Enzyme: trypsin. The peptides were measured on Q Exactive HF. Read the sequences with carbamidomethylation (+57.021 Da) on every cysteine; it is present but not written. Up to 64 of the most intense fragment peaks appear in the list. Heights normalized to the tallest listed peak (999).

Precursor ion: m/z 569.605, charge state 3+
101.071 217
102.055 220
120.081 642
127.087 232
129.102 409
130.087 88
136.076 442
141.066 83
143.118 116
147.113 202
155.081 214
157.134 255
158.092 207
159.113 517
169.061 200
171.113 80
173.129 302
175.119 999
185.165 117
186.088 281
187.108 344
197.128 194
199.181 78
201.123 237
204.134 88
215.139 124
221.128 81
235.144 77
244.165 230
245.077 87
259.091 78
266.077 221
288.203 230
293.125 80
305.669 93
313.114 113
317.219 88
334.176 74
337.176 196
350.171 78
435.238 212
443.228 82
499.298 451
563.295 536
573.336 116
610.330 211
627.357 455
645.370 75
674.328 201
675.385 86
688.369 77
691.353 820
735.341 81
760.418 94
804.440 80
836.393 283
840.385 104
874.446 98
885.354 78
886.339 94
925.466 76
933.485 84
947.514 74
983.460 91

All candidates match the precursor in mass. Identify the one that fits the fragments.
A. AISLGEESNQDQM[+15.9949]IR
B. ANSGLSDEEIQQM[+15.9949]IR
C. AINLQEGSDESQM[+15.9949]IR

Option: B; peptide: ANSGLSDEEIQQM[+15.9949]IR.

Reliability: 99%
Assigned peaks:
| m/z | ion |
|---|---|
| 101.071 | imm. Q |
| 102.055 | imm. E |
| 158.092 | a_2 |
| 169.061 | b_2-NH3 |
| 175.119 | y_1 |
| 186.088 | b_2 |
| 288.203 | y_2 |
| 313.114 | b_4-NH3 |
| 435.238 | y_3 |
| 443.228 | b_5 |
| 499.298 | y_4-CH4SO |
| 563.295 | y_4 |
| 627.357 | y_5-CH4SO |
| 674.328 | y_5-NH3 |
| 691.353 | y_5 |
| 804.440 | y_6 |
| 885.354 | b_9-H2O |
| 886.339 | b_9-NH3 |
| 933.485 | y_7 |